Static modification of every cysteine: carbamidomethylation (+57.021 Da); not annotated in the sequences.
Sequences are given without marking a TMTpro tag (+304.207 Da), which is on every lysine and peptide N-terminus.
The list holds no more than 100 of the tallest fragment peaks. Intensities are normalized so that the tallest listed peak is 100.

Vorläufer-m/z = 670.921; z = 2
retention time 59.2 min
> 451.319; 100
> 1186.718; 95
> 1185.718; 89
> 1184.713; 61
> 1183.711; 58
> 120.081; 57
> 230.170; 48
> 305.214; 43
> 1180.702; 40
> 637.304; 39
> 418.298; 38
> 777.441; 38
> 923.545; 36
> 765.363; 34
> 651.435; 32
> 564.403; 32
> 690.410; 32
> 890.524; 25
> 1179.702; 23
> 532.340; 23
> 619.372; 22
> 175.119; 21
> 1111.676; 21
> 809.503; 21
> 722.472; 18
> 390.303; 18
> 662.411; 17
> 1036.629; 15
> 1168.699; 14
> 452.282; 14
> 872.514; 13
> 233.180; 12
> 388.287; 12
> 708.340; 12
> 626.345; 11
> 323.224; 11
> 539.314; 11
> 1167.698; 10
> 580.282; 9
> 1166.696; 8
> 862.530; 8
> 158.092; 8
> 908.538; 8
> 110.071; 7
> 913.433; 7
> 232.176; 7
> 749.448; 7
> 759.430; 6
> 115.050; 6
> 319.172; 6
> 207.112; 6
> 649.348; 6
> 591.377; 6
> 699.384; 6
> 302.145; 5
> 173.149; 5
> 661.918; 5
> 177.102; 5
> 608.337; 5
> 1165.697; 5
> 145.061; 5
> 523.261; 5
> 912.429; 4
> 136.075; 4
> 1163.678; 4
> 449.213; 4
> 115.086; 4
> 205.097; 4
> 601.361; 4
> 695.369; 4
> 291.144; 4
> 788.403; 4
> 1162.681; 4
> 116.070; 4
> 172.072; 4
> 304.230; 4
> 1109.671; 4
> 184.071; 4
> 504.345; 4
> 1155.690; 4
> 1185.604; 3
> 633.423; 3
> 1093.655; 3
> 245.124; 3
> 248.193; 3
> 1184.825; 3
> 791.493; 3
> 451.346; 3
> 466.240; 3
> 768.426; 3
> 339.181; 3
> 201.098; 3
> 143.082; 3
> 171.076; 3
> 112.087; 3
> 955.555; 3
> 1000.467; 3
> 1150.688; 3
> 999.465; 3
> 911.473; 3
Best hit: LNSASLK
Conf.: 99%
Modifications: only the fixed ones | Calculated monoisotopic mass: 1339.8320 Da | Explained intensity: 37% | Bonds covered: 6 of 6 | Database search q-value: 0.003 | From protein: Complement decay-accelerating factor (CD55, P08174) | Protein's organism: Homo sapiens
Explained peaks:
cleaved tag: 305.214
a1+: 390.303
b1+: 418.298
y1+: 451.319
a2+: 504.345
b2+: 532.340
y2+: 564.403
a3+: 591.377
b3-H2O+: 601.361
b3+: 619.372
y3-H2O+: 633.423
y3+: 651.435
parent-H2O++: 661.918
parent-NH3++: 662.411
b4+: 690.410
y4+: 722.472
a5+: 749.448
b5-H2O+: 759.430
b5+: 777.441
y5-H2O+: 791.493
y5+: 809.503
a6+: 862.530
b6-H2O+: 872.514
b6+: 890.524
y6+: 923.545

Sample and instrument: The sample material stems from Homo sapiens. Digested with trypsin. Spectra were acquired by HCD fragmentation; the instrument was Orbitrap Exploris 480.